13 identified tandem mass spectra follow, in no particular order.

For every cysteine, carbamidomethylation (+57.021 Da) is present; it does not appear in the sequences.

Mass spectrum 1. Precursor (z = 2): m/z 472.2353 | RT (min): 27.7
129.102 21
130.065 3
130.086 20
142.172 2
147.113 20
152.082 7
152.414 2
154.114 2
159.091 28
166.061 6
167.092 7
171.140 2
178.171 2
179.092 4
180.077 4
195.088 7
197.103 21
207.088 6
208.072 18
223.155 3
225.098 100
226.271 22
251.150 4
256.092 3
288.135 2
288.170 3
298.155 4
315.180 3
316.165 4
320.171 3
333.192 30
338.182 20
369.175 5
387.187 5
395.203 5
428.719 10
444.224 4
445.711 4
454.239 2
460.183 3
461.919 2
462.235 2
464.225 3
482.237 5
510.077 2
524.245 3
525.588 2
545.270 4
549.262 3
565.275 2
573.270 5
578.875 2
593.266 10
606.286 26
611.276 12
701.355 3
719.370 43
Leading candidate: SHLGSEWK (0.99)
Mods: none
Theoretical neutral mass: 942.4559 Da
Observed mass: 942.456 Da
Labelled peaks:
y1	147.113
y2	333.192
y3	462.235
y4	549.262
y5	606.286
y6	719.370
y7^2	428.719
b2	225.098
b3	338.182
b4	395.203
b5	482.237
b6	611.276
y1-18	129.102
y1-17	130.086
y2-18	315.180
y2-17	316.165
y3-18	444.224
y6-18	701.355
b2-18	207.088
b3-18	320.171
b5-18	464.225
b6-18	593.266
a2	197.103
a5	454.239
internal HL-28	223.155
internal HL	251.150
internal LGSE	387.187
internal GSEW	460.183
imm. W	159.091

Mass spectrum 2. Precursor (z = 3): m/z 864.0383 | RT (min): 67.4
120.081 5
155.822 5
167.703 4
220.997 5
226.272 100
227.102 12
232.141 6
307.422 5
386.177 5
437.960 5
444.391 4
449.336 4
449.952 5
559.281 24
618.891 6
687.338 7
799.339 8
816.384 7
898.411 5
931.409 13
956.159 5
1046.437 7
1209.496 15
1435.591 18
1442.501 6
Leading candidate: GGFKDM[+15.9949]FVEQPEYDDEQPETGR (0.90)
Mods: oxidation on M6
Theoretical neutral mass: 2589.0966 Da
Observed mass: 2589.093 Da
Labelled peaks:
y2	232.141
y5	559.281
y6	687.338
y7	816.384
y8	931.409
y9	1046.437
y10	1209.496
y12	1435.591
b7	799.339
b8	898.411
internal PE	227.102
imm. F	120.081

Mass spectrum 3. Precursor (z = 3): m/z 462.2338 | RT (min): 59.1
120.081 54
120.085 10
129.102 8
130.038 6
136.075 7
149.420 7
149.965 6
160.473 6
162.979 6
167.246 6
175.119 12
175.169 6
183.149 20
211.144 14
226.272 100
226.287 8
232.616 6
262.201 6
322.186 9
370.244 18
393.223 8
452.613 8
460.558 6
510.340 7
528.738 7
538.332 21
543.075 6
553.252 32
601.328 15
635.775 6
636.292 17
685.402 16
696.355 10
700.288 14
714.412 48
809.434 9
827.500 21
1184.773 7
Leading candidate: KGIAPAFM[+15.9949]CAFR (0.99)
Mods: oxidation on M8
Theoretical neutral mass: 1383.6791 Da
Observed mass: 1383.680 Da
Labelled peaks:
y1	175.119
y2	322.186
y3	393.223
y4	553.252
y5	700.288
b4	370.244
b6	538.332
b7	685.402
y5-64	636.292
a6	510.340
imm. F	120.081

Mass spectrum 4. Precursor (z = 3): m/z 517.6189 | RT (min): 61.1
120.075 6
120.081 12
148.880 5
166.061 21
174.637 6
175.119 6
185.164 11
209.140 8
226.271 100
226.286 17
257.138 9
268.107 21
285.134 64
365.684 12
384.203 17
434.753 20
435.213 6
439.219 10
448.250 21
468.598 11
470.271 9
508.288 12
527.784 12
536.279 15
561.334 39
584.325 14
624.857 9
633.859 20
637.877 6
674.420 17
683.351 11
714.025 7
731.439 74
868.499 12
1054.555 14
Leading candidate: FHVIDAHGLITTAR (0.99)
Mods: none
Theoretical neutral mass: 1549.8365 Da
Observed mass: 1549.835 Da
Labelled peaks:
y1	175.119
y4	448.250
y5	561.334
y6	674.420
y7	731.439
y8	868.499
y8^2	434.753
y9^2	470.271
y10	1054.555
y10^2	527.784
y11^2	584.325
y12^2	633.859
y13^3	468.598
b2	285.134
b3	384.203
b6	683.351
b8^2	439.219
y12-18^2	624.857
a2	257.138
imm. F	120.081

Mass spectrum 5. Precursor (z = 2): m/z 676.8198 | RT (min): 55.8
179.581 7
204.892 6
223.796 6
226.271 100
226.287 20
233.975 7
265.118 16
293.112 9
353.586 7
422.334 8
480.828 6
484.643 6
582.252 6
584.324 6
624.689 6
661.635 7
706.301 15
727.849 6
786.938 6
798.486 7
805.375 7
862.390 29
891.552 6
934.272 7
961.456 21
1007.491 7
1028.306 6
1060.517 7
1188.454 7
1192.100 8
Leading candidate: EYVVGVEEDASR (0.90)
Mods: none
Theoretical neutral mass: 1351.6256 Da
Observed mass: 1351.625 Da
Labelled peaks:
y6	706.301
y7	805.375
y8	862.390
y9	961.456
y10	1060.517
b2	293.112
a2	265.118

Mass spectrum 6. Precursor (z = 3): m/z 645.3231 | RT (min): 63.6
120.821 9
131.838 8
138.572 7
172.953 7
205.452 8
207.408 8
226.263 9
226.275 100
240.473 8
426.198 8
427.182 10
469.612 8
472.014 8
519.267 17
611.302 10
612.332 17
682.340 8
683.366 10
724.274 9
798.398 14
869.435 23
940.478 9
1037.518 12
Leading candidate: TNPEEAIAAPAADAPAEAPK (0.90)
Mods: none
Theoretical neutral mass: 1932.9429 Da
Observed mass: 1932.947 Da
Labelled peaks:
y6	612.332
y7	683.366
y8	798.398
y9	869.435
y10	940.478
y11	1037.518
y11^2	519.267
internal PAADA	426.198
internal PEEA	427.182
internal PEEAIA	611.302

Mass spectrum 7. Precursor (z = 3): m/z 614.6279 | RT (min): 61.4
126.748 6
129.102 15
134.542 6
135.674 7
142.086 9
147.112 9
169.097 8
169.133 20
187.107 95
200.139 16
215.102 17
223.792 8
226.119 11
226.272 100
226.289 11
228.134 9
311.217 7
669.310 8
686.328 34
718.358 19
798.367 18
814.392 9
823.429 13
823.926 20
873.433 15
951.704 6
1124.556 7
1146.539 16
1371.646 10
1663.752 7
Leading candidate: DVAANPQGYKPDFYEK (0.90)
Mods: none
Theoretical neutral mass: 1840.8632 Da
Observed mass: 1840.862 Da
Labelled peaks:
y1	147.112
y6	798.367
y9	1146.539
y11	1371.646
y11^2	686.328
y14^2	814.392
b2	215.102
y1-18	129.102
b11-17	1124.556
a2	187.107
internal PQ	226.119

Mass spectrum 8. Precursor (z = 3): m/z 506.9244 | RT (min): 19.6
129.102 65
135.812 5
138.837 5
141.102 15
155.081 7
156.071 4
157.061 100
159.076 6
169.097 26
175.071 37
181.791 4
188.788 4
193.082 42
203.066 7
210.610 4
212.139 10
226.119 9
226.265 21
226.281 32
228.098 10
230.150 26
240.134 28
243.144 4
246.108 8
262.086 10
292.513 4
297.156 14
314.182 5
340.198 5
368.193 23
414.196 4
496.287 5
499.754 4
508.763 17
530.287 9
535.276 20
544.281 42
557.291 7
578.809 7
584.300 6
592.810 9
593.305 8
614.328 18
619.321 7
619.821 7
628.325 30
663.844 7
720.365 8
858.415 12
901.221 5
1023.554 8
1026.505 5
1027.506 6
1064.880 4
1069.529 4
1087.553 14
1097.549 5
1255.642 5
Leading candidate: TKNM[+15.9949]TKPGAAAPAASS (0.90)
Mods: oxidation on M4
Theoretical neutral mass: 1517.7508 Da
Observed mass: 1517.751 Da
Labelled peaks:
y2	193.082
b2	230.150
b6	720.365
b10^2	508.763
b11	1087.553
b11^2	544.281
b12^2	592.810
b13	1255.642
b13^2	628.325
b14^2	663.844
y2-18	175.071
y3-18	246.108
y5-18	414.196
b2-18	212.139
b10-18^2	499.754
b11-64	1023.554
b11-18^2	535.276
b12-17^2	584.300
b13-18^2	619.321
internal PGA	226.119
internal AAP	240.134
internal PGAA	297.156
internal PGAAA	368.193
b13-18^2 M+1	619.821

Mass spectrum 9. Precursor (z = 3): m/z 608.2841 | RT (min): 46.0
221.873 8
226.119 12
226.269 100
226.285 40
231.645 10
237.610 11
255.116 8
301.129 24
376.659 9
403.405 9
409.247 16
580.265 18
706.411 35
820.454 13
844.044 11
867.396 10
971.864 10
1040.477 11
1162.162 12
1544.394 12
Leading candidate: YHPQDCTTNPSLVYK (0.90)
Mods: only the fixed ones
Theoretical neutral mass: 1821.8356 Da
Observed mass: 1821.830 Da
Labelled peaks:
y3	409.247
y6	706.411
y7	820.454
b2	301.129
b4-17^2	255.116

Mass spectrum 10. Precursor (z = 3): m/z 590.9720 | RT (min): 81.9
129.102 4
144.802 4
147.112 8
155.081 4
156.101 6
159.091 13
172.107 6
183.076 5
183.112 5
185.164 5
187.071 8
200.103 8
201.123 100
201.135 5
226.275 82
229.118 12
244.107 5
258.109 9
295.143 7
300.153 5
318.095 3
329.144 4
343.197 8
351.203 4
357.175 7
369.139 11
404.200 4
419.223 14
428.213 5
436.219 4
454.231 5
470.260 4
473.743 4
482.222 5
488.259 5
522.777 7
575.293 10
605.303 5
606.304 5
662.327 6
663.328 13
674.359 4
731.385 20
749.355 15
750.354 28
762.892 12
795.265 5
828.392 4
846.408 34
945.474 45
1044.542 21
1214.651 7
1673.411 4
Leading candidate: DIQAEGLVVDGVSHGFK (0.99)
Mods: none
Theoretical neutral mass: 1769.8948 Da
Observed mass: 1769.894 Da
Labelled peaks:
y1	147.112
y3	351.203
y4	488.259
y5	575.293
y6	674.359
y7	731.385
y8	846.408
y9	945.474
y10	1044.542
y10^2	522.777
y12	1214.651
b2	229.118
b3	357.175
b4	428.213
y1-18	129.102
y8-18	828.392
y15-18^2	762.892
a2	201.123
internal QA-28	172.107
internal EG	187.071
internal QA	200.103
internal AEG	258.109
internal EGL	300.153
internal QAE	329.144

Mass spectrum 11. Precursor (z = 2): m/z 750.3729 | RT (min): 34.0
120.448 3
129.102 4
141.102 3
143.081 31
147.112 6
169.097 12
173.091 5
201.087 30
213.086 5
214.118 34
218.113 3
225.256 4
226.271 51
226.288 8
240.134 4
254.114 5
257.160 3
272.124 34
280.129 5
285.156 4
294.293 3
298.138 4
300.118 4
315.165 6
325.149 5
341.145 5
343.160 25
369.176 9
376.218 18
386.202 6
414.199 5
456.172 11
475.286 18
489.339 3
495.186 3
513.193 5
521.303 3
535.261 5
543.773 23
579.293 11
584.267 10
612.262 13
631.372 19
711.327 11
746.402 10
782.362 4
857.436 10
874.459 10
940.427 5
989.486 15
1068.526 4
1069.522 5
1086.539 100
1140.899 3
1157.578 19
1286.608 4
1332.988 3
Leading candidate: AAAEAPDQDGVVTQK (0.99)
Mods: none
Theoretical neutral mass: 1498.7264 Da
Observed mass: 1498.731 Da
Labelled peaks:
y1	147.112
y3	376.218
y4	475.286
y6	631.372
y7	746.402
y8	874.459
y9	989.486
y10	1086.539
y10^2	543.773
y11	1157.578
y11^2	579.293
y12	1286.608
b2	143.081
b3	214.118
b4	343.160
b5	414.199
y1-18	129.102
y2-18	257.160
y8-17	857.436
y10-18	1068.526
y10-17	1069.522
y10-17^2	535.261
b4-18	325.149
a4	315.165
a5	386.202
internal AP-28	141.102
internal AP	169.097
internal AE-28	173.091
internal AE	201.087
internal PD	213.086
internal AAE-18	254.114
internal AAE	272.124
internal EAP-18	280.129
internal EAP	298.138
internal PDQ	341.145
internal AEAP	369.176
internal PDQD	456.172
internal PDQDG	513.193
internal PDQDGV	612.262

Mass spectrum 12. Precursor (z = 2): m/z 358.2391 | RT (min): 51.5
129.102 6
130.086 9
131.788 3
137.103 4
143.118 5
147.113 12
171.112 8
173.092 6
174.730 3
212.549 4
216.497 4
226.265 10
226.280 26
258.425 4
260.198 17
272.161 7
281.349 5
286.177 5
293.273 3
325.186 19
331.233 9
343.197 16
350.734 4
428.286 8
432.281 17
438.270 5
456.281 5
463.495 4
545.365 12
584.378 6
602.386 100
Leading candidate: IGLTALK (0.99)
Mods: none
Theoretical neutral mass: 714.4640 Da
Observed mass: 714.464 Da
Labelled peaks:
y1	147.113
y2	260.198
y3	331.233
y4	432.281
y5	545.365
y6	602.386
b2	171.112
b5	456.281
y1-18	129.102
y1-17	130.086
y6-18	584.378
b5-18	438.270
a2	143.118
a5	428.286
internal TA	173.092
internal GLT	272.161
internal LTA	286.177
internal GLTA	343.197

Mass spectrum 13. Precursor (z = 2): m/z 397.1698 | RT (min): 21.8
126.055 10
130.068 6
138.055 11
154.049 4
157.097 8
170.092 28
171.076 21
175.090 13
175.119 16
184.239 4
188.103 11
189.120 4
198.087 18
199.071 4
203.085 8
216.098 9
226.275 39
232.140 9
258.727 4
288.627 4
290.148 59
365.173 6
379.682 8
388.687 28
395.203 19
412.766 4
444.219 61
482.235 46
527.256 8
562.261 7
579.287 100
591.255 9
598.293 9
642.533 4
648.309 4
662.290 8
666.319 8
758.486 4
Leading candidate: MAM[+15.9949]PGDR (0.98)
Mods: oxidation on M3
Theoretical neutral mass: 792.3258 Da
Observed mass: 792.325 Da
Labelled peaks:
y1	175.119
y2	290.148
y4	444.219
y5	591.255
y6	662.290
b2	203.085
y5-64	527.256
y6-64	598.293
a2	175.090
parent-64^2	365.173

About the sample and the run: Species in the dataset: Synechocystis sp. PCC 6803 and Chlamydomonas reinhardtii. Experimental condition: extract: co-immunoprecipitation eluate, in-gel trypsin digest. The proteins underwent trypsin digestion. Method used for fragmentation: HCD.